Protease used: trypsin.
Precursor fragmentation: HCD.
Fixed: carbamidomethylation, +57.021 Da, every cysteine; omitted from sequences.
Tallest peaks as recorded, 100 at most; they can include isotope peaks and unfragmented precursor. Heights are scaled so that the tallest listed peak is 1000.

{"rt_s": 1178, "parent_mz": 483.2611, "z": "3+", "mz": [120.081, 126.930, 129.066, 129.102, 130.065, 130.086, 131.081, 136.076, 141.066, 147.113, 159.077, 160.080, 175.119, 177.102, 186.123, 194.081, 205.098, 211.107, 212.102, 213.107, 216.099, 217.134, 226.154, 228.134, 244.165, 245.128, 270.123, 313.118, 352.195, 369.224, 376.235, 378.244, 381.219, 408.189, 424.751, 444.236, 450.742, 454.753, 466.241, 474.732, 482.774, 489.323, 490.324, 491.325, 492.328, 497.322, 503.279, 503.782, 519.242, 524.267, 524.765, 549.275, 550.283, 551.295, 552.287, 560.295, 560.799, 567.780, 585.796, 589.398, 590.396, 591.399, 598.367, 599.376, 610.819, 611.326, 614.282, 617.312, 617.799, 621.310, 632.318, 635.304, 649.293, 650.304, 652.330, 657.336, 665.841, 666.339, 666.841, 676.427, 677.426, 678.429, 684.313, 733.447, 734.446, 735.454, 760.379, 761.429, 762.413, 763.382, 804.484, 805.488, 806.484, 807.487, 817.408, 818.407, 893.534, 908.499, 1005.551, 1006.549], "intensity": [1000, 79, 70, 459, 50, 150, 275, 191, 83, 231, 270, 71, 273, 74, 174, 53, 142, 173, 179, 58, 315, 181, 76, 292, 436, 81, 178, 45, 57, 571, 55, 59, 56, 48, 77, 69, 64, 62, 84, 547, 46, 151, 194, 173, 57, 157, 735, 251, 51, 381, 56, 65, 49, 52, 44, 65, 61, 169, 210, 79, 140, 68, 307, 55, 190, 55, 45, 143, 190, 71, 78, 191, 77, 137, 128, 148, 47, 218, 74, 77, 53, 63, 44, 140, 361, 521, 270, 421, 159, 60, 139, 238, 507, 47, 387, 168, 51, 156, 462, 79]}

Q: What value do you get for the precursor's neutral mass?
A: (m/z − 1.00728) × 3 = 1446.761 Da.

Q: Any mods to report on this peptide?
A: Modifications to report: none.

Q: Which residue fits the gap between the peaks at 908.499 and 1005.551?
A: A difference of 97.052 is observed; it matches proline (P), residue mass 97.053.

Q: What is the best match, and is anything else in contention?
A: VQTNPFYTKPPR
Posterior probability: 99%

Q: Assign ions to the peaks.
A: 120.081 imm. F, 136.076 imm. Y, 175.119 y1, 211.107 b2-NH3, 228.134 b2, 352.195 y3-NH3, 369.224 y3, 381.219 y6++, 408.189 int(PFY), 454.753 y7++, 497.322 y4, 503.279 y8++, 503.782 y8++ isotope, 551.295 y9-H2O++, 560.295 y9++, 560.799 y9++ isotope, 598.367 y5, 599.376 y5 isotope, 610.819 y10++, 611.326 y10++ isotope, 666.339 y11-NH3++, 666.841 y11-NH3++ isotope, 761.429 y6, 908.499 y7, 1005.551 y8, 1006.549 y8 isotope

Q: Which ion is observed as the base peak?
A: Peak m/z 120.081 -> imm. F: the immonium ion of phenylalanine.

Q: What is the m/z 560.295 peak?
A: The ion y9++ gives the peak at m/z 560.295; it corresponds to the last 9 residues (NPFYTKPPR), charge 2+.